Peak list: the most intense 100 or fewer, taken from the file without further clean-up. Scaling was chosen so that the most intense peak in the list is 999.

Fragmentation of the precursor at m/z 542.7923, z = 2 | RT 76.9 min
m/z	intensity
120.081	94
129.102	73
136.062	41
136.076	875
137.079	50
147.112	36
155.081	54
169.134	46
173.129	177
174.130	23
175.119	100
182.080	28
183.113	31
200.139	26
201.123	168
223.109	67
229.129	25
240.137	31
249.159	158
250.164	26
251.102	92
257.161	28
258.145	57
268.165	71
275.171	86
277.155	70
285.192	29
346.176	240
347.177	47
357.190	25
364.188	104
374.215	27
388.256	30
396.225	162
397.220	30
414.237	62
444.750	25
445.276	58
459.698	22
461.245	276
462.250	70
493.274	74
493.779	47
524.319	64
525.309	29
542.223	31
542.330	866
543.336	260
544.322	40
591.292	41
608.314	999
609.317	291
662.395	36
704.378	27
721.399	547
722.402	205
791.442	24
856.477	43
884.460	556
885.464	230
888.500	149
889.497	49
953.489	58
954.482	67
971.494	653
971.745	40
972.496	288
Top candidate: ISYLFSQAR (99%)
Modifications: none
Molecular formula: C50H77N13O14
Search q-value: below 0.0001
Protein's organism: Mus musculus
Neutral mass: 1083.570 Da
Fragment annotation: 175.119 = y1, 374.215 = y3, 461.245 = y4, 608.314 = y5, 721.399 = y6, 884.460 = y7, 971.494 = y8, 201.123 = b2, 364.188 = b3, 229.129 = y2-NH3, 357.190 = y3-NH3, 591.292 = y5-NH3, 704.378 = y6-NH3, 953.489 = y8-H2O, 183.113 = b2-H2O, 346.176 = b3-H2O, 173.129 = a2, 223.109 = SY-CO internal, 249.159 = YL-CO internal, 251.102 = SY internal, 277.155 = YL internal, 120.081 = Imm-F, 136.076 = Imm-Y, 137.079 = Imm-Y iso1, 174.130 = a2 iso1, 250.164 = YL-CO internal iso1, 347.177 = b3-H2O iso1, 462.250 = y4 iso1, 609.317 = y5 iso1, 722.402 = y6 iso1, 885.464 = y7 iso1, 972.496 = y8 iso1

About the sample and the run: Organism of origin: Mus musculus. Digestion was done with trypsin. MS/MS on Orbitrap Exploris 480, fragmentation by HCD.